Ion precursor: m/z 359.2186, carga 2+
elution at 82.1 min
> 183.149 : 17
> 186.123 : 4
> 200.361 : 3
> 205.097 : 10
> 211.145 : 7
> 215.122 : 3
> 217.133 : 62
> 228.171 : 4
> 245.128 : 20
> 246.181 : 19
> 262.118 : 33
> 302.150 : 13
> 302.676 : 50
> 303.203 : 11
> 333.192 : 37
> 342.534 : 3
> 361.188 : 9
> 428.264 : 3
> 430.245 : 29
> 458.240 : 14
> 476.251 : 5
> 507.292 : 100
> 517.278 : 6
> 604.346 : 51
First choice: LPFGGVK (probable, 95%)
Elemental formula: C35H56N8O8 | Precursor mass error: +0.7 ppm | Share of listed intensity explained: 82% | Bonds covered: 4 of 6 | Taxon: Chlorobaculum tepidum
Assigned peaks: 183.149 [a2] | 205.097 [internal FG] | 211.145 [b2] | 217.133 [internal PF-CO] | 228.171 [y2-H2O] | 245.128 [internal PF] | 246.181 [y2] | 262.118 [internal FGG] | 302.150 [internal PFG] | 302.676 [y6^2+] | 303.203 [y3] | 361.188 [internal FGGV] | 458.240 [internal PFGGV] | 507.292 [y5] | 604.346 [y6]

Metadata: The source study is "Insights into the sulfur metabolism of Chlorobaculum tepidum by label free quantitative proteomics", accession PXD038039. Sampled organism(s): Chlorobaculum tepidum TLS. Sample conditions: material: whole cell lysate; time: 40 hours post incubation. The peptides come from proteins digested with trypsin. Fragmentation was done with HCD.